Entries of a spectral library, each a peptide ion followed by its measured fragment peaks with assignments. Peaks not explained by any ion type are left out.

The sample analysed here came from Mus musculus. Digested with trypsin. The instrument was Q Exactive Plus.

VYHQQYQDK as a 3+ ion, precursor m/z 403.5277
84.045 47 Imm-Q-NH3
84.081 60 Imm-K-NH3
101.072 23 Imm-Q
110.072 100 Imm-H
129.102 56 y1-H2O
130.086 38 y1-NH3
136.076 100 Imm-Y
147.113 54 y1
262.139 34 y2
372.187 12 y3-H2O
373.174 24 y3-NH3
390.199 17 y3
394.181 10 int. HQQ
400.200 7 b3
429.189 20 int. YHQ
473.723 62 y7++
546.740 20 y8-NH3++
553.261 15 y4
555.256 21 y8++
664.299 9 y5-NH3
681.321 11 y5
791.366 13 y6-H2O
792.355 29 y6-NH3
809.381 27 y6
P(correct): 0.99

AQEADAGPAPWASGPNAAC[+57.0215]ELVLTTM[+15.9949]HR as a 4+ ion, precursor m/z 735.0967
283.140 14 int. PNA
329.145 18 b3
515.208 15 b5
560.259 35 y4
597.306 16 y5-CH4SO
643.267 54 b7
661.304 77 y5
774.390 100 y6
793.347 11 b9-H2O
811.359 45 b9
814.894 35 y14++
873.457 56 y7
886.926 52 y16++
986.541 20 y8
1115.581 19 y9
1211.613 15 y10-CH4SO
1275.609 38 y10
1346.648 17 y11
P(correct): 0.99

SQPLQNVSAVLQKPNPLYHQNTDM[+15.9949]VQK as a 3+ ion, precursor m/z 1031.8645
216.097 100 b2
242.149 14 int. LQ
243.109 10 int. QN
257.160 14 y2-H2O
258.144 33 y2-NH3
313.149 13 b3
339.202 77 int. QPL
342.177 12 int. QNV
408.222 10 b4-H2O
453.246 52 int. PLQN
457.275 11 y4-CH4SO
521.272 36 y4
552.313 59 int. PLQNV
745.356 12 y12++
767.405 12 b7
850.904 34 y14++
851.400 44 y7
914.960 14 y15++
960.167 41 y25+++
960.500 81 y25+++ 13C
979.450 14 y8
1035.526 14 y17++
1052.506 14 y9-CH4SO
1085.055 11 y18++
1116.518 59 y9
1120.580 15 y19++
1132.094 44 y20-CH4SO++
1155.576 12 y20-NH3++
1164.092 85 y20++
1213.632 16 y21++
1270.656 47 y22++
1279.586 27 y10
1334.668 16 y23++
1425.711 12 y12-CH4SO
1439.742 34 y25++
1489.694 25 y12
1683.805 12 y14-NH3
1700.774 56 y14
P(correct): 0.99